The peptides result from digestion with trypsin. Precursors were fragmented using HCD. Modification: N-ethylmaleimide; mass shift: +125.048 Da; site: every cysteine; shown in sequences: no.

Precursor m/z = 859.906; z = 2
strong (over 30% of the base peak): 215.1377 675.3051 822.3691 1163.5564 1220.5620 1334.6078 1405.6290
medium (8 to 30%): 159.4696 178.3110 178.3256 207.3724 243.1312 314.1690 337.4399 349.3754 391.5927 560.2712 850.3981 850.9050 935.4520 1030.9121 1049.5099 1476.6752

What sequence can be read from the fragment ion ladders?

The neutral mass is 1717.797 Da for the 2+ precursor at m/z 859.906.

y series, reading in from the C-terminus, initial value water plus a proton (19.018):
y 560.2712: +541.2534 = an open gap
y 675.3051: +115.0339 = D
y 822.3691: +147.0640 = F
y 935.4520: +113.0829 = L/I
y 1049.5099: +114.0579 = N
y 1163.5564: +114.0465 = maybe N, or G + G
y 1220.5620: +57.0056 = G
y 1334.6078: +114.0458 = N
y 1405.6290: +71.0212 = A
y 1476.6752: +71.0462 = A
Last y ion to MH+: 242.13 = a gap that may be E + L/I, or K + N (this step gives no order)

Stepping through the b ions from the N-terminus, beginning from a proton (1.007):
b2 243.1312: +242.1239 = a gap that may be E + L/I, or K + N (this step gives no order)
b3 314.1690: +71.0378 = A

These singly charged ions give only part of the sequence: [gap 242.1239]AANG[gap 114.0465]NLFD[gap 541.2534]. Read L as L or I.

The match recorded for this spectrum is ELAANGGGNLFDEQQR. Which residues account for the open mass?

Gap 242.1239 -> EL (242.127)
Gap 114.0465 -> GG (114.043)
Gap 541.2534 -> EQQR (541.261)
Calculated mass 1717.802 Da; observed 1717.797 Da.

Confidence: 99%
Peaks accounted for: y4 = 560.2712, y5 = 675.3051, y6 = 822.3691, y7 = 935.4520, y8 = 1049.5099, y10 = 1163.5564, y11 = 1220.5620, y12 = 1334.6078, y13 = 1405.6290, y14 = 1476.6752, b2 = 243.1312, b3 = 314.1690, a2 = 215.1377, parent-H2O(2+) = 850.9050